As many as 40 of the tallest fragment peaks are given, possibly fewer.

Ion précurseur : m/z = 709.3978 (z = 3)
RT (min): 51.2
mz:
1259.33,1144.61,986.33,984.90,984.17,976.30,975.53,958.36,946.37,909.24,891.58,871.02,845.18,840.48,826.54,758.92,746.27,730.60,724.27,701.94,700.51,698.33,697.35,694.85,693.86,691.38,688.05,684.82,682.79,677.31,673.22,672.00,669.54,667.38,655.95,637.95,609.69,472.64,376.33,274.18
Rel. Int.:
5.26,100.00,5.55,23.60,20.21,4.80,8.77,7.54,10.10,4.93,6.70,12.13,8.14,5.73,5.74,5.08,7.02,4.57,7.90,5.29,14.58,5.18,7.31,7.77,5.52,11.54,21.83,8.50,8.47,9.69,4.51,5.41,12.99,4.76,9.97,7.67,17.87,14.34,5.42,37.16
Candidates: {"(tmt)-DLK(tmt)ESGEGQGGYAK(tmt)": "confident, 99%"}
Modified residues: a TMT 6/10/11-plex tag on the N-terminus, a TMT 6/10/11-plex tag on K3 and a TMT 6/10/11-plex tag on K14 | Calculated mass: 2125.1624 Da | Error: +4.3 ppm | Backbone bonds with an ion: 9 of 13 | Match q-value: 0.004 | Species: Homo sapiens | Precursor neutral mass: 2125.172 Da | Termini: one end was not made by the enzyme | Stretches of unproven order: L2-E4, S5-E7
Ions assigned: 376.33 -> y1; 472.64 -> b4++; 609.69 -> b7++; 637.95 -> b8++; 667.38 -> y4; 701.94 -> b9++; 724.27 -> y5; 730.60 -> b10++; 758.92 -> b11++; 840.48 -> b12++; 891.58 -> y13++

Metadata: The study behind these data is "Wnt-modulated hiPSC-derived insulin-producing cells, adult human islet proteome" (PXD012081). The sample material stems from Homo sapiens. Sample details: run type: fraction series; material: hiPSC-derived pancreatic endocrine cells and adult pancreatic islets (mixed in TMT pool); extract: basic pH reversed-phase peptide fraction. Proteins were cut into peptides with trypsin. Data were collected with CID fragmentation on Orbitrap Fusion. The fragment scans are low resolution (about ±0.5 m/z).